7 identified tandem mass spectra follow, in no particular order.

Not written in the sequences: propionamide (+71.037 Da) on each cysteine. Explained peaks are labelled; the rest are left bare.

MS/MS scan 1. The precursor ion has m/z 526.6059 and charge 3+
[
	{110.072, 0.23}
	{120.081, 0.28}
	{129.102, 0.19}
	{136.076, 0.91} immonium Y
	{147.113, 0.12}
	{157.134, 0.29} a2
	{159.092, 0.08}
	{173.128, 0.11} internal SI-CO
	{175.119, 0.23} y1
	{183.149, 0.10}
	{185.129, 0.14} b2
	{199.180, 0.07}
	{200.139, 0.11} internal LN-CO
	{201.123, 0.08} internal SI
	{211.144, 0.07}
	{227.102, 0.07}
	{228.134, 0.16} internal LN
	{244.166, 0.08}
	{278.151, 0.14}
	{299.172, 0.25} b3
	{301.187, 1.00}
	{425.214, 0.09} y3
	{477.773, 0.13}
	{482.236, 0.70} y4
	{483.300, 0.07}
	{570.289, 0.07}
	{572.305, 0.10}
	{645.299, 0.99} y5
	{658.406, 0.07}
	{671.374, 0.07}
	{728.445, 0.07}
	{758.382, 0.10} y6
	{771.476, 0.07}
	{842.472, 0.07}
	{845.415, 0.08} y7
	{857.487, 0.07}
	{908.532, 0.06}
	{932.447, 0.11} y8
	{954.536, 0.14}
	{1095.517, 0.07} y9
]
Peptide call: ALNLAYSSIYGSYR
Assignment confidence: 99%
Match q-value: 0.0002

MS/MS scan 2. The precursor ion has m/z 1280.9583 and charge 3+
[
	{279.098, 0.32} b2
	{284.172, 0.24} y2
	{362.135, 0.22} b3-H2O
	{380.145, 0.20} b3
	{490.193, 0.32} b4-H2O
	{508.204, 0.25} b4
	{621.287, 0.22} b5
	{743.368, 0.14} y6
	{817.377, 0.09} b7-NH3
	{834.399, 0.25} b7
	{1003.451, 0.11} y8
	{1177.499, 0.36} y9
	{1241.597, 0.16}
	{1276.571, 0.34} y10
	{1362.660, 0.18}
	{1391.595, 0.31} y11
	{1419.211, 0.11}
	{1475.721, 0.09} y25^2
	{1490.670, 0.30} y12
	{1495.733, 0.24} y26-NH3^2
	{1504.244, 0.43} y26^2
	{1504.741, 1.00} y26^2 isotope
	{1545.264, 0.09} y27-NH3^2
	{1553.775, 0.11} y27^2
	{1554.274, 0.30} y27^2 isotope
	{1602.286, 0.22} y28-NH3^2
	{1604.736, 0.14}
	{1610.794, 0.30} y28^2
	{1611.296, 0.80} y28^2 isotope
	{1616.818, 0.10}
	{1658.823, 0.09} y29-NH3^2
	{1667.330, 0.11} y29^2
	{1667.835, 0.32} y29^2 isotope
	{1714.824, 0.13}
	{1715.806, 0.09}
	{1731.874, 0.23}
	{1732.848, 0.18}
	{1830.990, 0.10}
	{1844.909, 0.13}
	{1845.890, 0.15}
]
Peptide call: DYTQINVGNLELSANHNILQIVDVCMESEKDHK
Assignment confidence: 90%
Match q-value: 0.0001

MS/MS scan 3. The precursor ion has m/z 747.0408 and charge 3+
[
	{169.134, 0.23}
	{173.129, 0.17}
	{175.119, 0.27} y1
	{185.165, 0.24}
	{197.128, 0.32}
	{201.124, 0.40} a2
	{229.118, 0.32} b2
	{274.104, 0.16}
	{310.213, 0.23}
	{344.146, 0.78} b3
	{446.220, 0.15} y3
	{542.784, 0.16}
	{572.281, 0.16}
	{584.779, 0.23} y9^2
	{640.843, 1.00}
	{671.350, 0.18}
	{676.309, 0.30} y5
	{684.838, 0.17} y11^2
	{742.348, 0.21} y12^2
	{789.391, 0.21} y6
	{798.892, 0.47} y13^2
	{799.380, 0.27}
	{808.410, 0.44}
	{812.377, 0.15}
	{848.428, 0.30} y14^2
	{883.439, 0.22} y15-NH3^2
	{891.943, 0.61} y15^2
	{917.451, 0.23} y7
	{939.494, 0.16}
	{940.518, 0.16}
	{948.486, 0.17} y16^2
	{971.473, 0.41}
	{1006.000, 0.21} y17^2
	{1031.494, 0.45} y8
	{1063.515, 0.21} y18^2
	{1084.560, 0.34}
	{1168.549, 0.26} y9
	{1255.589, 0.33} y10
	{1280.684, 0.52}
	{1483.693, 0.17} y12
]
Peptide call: LDDLSVLDLSHNQLTECPR
Assignment confidence: 99%
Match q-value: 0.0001

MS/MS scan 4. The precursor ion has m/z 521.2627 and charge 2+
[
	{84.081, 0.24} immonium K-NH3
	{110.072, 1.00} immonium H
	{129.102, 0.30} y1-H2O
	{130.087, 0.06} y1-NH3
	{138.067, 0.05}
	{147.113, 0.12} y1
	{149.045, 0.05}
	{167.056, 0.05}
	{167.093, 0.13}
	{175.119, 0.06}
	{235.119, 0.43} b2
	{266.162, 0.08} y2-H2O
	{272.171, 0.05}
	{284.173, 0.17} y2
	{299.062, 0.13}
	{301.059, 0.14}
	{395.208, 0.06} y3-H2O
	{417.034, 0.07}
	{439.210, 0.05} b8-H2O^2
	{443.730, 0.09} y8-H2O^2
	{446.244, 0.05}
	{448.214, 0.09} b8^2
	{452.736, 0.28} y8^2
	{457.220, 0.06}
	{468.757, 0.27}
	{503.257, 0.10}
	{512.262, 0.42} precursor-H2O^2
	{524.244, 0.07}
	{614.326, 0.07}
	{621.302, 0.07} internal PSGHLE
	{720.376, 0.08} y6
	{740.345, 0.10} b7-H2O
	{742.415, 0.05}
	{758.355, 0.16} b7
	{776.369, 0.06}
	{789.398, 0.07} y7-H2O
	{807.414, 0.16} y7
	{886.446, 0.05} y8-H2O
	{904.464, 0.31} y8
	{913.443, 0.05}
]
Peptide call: HPSGHLEHK
Assignment confidence: 99%
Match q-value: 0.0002

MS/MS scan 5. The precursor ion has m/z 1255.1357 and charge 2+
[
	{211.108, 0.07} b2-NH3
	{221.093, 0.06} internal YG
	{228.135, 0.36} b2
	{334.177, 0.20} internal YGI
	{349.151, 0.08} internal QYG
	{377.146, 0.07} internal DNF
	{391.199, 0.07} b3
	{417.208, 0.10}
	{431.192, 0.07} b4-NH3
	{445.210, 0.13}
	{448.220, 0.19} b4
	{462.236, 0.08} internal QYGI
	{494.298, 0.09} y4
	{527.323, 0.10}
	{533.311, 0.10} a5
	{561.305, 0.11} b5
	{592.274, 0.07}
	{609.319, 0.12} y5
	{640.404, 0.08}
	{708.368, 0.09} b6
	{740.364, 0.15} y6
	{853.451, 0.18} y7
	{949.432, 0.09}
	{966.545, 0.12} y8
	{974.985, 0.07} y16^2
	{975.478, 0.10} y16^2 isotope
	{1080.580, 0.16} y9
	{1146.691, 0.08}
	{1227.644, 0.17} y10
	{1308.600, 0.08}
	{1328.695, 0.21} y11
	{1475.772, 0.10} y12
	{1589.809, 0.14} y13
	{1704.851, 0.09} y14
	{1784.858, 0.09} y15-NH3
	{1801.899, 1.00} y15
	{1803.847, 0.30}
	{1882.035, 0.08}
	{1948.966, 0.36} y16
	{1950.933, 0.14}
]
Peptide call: VQYGIFPDNFTFNLLMDSFIK
Assignment confidence: 99%
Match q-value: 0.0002

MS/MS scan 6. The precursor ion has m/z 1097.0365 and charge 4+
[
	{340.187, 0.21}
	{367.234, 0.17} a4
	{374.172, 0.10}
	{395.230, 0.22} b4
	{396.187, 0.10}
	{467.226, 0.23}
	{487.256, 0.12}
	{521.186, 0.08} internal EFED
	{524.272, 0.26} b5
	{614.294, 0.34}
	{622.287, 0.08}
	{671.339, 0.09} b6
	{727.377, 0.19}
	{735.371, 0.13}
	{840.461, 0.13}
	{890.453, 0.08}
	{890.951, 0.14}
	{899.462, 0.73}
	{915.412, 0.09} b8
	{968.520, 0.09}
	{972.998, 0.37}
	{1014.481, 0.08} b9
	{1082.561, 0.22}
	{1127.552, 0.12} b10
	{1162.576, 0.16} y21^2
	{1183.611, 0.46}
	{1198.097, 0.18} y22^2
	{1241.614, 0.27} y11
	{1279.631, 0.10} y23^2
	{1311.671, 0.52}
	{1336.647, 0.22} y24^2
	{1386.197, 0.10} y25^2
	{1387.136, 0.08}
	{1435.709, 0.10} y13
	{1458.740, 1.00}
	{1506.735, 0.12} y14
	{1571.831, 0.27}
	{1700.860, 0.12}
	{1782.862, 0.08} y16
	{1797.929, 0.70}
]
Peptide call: (-17.03)-QALVEFEDVLGACNAVNYAADNQIYIAGHPAFVNYSTSQK
Assignment confidence: 90%
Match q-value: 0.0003

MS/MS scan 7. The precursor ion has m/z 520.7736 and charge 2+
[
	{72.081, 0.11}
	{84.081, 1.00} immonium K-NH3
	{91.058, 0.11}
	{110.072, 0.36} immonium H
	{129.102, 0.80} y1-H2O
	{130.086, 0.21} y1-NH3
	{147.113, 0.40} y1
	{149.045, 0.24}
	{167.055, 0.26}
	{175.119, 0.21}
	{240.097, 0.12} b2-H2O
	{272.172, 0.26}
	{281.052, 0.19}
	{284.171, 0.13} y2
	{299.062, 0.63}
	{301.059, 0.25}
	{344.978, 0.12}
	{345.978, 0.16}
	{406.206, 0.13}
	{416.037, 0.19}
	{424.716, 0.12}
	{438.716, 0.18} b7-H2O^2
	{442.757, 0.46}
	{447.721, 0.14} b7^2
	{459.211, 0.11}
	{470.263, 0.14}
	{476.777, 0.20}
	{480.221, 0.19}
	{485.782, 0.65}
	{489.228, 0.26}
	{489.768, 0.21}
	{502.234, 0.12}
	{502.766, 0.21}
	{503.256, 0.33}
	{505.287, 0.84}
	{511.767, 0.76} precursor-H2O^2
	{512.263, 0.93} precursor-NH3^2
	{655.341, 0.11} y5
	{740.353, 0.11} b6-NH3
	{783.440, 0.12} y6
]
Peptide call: QEKEELHK
Assignment confidence: 98%
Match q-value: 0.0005

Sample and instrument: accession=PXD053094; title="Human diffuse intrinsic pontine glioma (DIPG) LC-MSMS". The sample comes from Homo sapiens. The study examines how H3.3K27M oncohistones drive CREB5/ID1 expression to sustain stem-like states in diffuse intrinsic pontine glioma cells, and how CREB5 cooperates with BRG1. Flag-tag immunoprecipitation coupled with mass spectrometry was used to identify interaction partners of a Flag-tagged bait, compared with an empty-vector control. Conditions of this sample: material: anti-Flag immunoprecipitate from whole-cell lysate; extract: Flag affinity pull-down, SDS-PAGE gel bands. The sample was digested using trypsin. The instrument was Q Exactive HF, and the fragmentation method was HCD.